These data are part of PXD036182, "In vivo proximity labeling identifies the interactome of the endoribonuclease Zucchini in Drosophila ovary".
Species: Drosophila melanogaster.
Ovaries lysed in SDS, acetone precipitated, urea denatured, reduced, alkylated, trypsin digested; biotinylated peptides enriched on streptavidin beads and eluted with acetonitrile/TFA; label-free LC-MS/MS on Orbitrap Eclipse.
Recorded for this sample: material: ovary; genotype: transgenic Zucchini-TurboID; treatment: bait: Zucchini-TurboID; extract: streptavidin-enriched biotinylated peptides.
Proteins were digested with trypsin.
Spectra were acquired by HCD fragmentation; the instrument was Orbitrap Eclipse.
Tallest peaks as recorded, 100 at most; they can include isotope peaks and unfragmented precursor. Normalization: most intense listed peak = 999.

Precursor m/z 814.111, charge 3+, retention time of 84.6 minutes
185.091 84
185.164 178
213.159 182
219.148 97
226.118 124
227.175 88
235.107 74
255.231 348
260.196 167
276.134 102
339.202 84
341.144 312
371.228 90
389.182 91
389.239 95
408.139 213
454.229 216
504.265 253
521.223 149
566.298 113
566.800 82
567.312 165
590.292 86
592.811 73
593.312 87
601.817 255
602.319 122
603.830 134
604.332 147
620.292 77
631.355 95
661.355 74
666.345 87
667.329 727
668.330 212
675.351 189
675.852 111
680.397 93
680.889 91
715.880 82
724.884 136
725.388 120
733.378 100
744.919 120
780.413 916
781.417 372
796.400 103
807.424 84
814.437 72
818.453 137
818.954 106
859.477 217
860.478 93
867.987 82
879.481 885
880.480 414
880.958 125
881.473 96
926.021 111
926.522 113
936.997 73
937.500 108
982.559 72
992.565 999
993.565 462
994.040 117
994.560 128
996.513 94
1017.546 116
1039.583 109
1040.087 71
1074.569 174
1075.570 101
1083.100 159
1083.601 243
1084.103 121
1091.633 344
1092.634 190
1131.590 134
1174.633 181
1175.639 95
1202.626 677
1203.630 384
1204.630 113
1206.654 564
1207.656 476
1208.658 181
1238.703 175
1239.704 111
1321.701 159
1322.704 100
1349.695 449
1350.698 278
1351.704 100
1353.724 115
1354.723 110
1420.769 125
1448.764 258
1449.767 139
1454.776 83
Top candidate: GAFSNILRGTGGAFVLVLYDEIK
P(correct): 99%
Theoretical neutral mass: 2439.3162 Da
Share of listed intensity explained: 73%
Source protein: ADP,ATP carrier protein (sesB, Q26365)
Species: Drosophila melanogaster
Neutral mass: 2439.311 Da
Order taken from the database: G1-F3, L7-R8, G9-T10, I22-K23
Assigned peaks:
y2 260.20
y3 389.24
y4 504.27
y5 667.33
y6 780.41
y7 879.48
y8 992.57
y9 1091.63
y10 1238.70
y17^2+ 926.02
y18^2+ 982.56
y19^2+ 1039.58
y20^2+ 1083.10
b3 276.13
b6 590.29
b8 859.48
b10 1017.55
b11 1074.57
b12 1131.59
b12^2+ 566.30
b13 1202.63
b13^2+ 601.82
b14 1349.70
b14^2+ 675.35
b15 1448.76
b15^2+ 724.88
y3-H2O 371.23
b13-H2O^2+ 592.81
b14-H2O^2+ 666.35
b15-H2O^2+ 715.88
a13 1174.63
a14 1321.70
a15 1420.77
VL-CO internal 185.16
VL internal 213.16
IL internal 227.18
FS internal 235.11
YDE internal 408.14
LYDE internal 521.22
b12^2+ 13C 566.80
b13-H2O^2+ 13C 593.31
b13^2+ 13C 602.32
y5 13C 668.33
b14^2+ 13C 675.85
b15^2+ 13C 725.39
y6 13C 781.42
b8 13C 860.48
y7 13C 880.48
y17^2+ 13C 926.52
y8 13C 993.57
y8 13C2 994.56
y19^2+ 13C 1040.09
b11 13C 1075.57
y20^2+ 13C 1083.60
y20^2+ 13C2 1084.10
y9 13C 1092.63
a13 13C 1175.64
b13 13C 1203.63
b13 13C2 1204.63
y10 13C 1239.70
a14 13C 1322.70
b14 13C 1350.70
b14 13C2 1351.70
b15 13C 1449.77
Further peaks fit a co-eluting peptide: DPQILLFSATFPLTVKNFMEK [z=3] - b3 341.14, b4 454.23, b5 567.31, b6 680.40, y6 796.40, y8 996.51, y10 1206.65, y11 1353.72, y12 1454.78